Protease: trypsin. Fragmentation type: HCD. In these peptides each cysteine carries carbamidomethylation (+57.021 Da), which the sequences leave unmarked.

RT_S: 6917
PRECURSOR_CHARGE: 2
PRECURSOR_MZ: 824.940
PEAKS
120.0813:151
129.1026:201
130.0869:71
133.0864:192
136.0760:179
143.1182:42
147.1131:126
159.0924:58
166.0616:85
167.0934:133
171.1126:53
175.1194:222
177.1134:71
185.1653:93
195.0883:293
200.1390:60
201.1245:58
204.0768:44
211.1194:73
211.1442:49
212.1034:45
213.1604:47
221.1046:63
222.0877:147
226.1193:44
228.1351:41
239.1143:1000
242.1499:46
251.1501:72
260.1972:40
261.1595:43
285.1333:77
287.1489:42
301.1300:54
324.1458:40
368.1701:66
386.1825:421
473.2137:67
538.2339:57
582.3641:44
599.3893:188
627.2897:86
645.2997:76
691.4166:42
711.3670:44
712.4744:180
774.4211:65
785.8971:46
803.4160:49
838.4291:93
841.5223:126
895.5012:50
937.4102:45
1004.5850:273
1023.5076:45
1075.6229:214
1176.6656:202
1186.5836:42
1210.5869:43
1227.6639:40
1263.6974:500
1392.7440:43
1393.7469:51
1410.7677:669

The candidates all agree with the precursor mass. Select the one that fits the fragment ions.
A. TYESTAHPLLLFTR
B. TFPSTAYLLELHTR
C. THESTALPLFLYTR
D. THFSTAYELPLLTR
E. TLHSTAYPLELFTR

Result: D, THFSTAYELPLLTR. b and y ions with a match: 2 for A, 2 for B, 4 for C, 15 for D and 2 for E.

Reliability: almost certain
Peak assignments: b(2) (239.1143), y(12) (1410.7677), y(11) (1263.6974), b(3) (386.1825), y(8) (1004.5850), y(1) (175.1194), y(9) (1075.6229), y(10) (1176.6656), y(5) (599.3893), y(6) (712.4744), imm Y (136.0760), imm F (120.0813), y(7) (841.5223), b(6)-H2O (627.2897), internal HF (285.1333), b(6) (645.2997), a(2) (211.1194), b(4) (473.2137), b(3)-H2O (368.1701), y(13) 2+ (774.4211), b(2)-H2O (221.1046), y(12)-NH3 (1393.7469), internal LP (211.1442), b(8) (937.4102), y(5)-NH3 (582.3641), y(12)-H2O (1392.7440)